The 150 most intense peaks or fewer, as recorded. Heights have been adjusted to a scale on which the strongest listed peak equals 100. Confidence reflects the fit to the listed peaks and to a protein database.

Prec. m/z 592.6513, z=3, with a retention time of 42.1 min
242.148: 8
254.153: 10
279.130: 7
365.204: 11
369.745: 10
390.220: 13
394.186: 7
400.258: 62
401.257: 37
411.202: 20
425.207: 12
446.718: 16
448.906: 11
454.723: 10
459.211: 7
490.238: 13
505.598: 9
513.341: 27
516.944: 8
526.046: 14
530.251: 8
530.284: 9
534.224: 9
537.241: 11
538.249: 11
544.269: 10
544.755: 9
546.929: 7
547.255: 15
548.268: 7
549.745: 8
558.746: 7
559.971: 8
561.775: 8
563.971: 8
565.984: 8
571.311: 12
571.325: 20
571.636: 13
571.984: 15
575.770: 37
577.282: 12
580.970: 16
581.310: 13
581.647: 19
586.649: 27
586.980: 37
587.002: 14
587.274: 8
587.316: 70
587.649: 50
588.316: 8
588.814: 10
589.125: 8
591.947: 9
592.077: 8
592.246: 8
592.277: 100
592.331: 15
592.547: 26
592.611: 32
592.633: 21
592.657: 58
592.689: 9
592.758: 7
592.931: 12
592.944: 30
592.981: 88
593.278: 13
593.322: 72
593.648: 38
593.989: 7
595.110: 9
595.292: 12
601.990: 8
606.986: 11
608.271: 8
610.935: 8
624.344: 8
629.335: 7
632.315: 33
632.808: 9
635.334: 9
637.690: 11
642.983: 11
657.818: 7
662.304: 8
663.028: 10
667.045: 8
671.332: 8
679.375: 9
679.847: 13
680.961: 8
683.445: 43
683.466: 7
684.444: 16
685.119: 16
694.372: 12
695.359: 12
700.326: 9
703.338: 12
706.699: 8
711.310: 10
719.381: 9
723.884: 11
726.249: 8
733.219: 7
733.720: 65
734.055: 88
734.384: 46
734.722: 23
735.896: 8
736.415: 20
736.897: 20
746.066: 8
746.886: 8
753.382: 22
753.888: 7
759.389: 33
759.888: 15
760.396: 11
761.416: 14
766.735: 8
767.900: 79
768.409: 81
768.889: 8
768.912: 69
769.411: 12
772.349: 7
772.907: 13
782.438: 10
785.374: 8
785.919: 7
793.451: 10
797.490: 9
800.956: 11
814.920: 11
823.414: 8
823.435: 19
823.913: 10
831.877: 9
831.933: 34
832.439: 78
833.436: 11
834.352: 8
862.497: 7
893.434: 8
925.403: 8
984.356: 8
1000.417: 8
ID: IQFREM(+15.99)ASNGLIPGVK (99%)
Elemental formula: C78H130N22O23S
Theoretical neutral mass: 1774.9400 Da
Mass error: -4.5 ppm
Explained intensity: 35%
Bond coverage: 10 of 15
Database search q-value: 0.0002
Stretches of unproven order: R4-M6, P13-K16
Peak assignments: 400.258 (y4), 513.341 (y5), 683.445 (y7), 797.490 (y8), 694.372 (y13^2+), 767.900 (y14^2+), 831.933 (y15^2+), 242.148 (b2), 411.202 (b6^2+), 446.718 (b7^2+), 490.238 (b8^2+), 547.255 (b9^2+), 575.770 (b10^2+), 632.315 (b11^2+), 759.389 (y14-NH3^2+), 823.414 (y15-NH3^2+), 538.249 (b9-H2O^2+), 679.847 (b12-H2O^2+), 571.325 (parent-CH4SO^3+), 586.649 (parent-H2O^3+), 586.980 (parent-NH3^3+), 592.657 (parent^3+), 587.316 (parent-NH3^3+ isotope), 587.649 (parent-NH3^3+ 2nd isotope), 684.444 (y7 isotope), 759.888 (y14-NH3^2+ isotope), 760.396 (y14-NH3^2+ 2nd isotope), 768.409 (y14^2+ isotope), 768.912 (y14^2+ 2nd isotope), 769.411 (y14^2+ 3rd isotope), 823.913 (y15-NH3^2+ isotope)

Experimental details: The sample was digested using trypsin. The experiment used timsTOF Pro as its mass spectrometer.